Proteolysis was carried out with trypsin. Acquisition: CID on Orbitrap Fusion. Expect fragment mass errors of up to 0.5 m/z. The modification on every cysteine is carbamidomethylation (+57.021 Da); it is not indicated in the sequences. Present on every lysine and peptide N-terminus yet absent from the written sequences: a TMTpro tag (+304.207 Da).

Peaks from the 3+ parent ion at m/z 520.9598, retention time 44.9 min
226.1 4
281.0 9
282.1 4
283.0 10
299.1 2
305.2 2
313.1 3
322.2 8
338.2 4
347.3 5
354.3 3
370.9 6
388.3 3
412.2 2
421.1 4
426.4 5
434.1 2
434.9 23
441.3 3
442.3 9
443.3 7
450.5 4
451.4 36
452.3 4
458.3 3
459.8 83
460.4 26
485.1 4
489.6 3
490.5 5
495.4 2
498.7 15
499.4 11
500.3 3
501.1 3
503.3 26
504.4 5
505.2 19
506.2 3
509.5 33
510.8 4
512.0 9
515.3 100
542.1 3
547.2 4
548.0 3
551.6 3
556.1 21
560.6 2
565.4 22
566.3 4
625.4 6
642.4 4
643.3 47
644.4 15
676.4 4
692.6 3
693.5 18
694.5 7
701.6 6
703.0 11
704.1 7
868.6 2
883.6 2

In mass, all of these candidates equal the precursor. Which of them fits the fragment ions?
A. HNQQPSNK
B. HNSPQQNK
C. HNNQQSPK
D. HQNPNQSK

Candidate B. b and y ions matched in the spectrum: 9 for A, 17 for B, 7 for C and 6 for D.

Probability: 99%
Annotation:
b3^2	322.2
b4^2	370.9
b5^2	434.9
b1	442.3
y1	451.4
y1 isotope	452.3
y5^2	459.8
b6^2	498.7
y6^2	503.3
prec-H2O^3	515.3
b7^2	556.1
y2	565.4
y2 isotope	566.3
b3-H2O	625.4
b3	643.3
b3 isotope	644.4
y3	693.5
y3 isotope	694.5
b5	868.6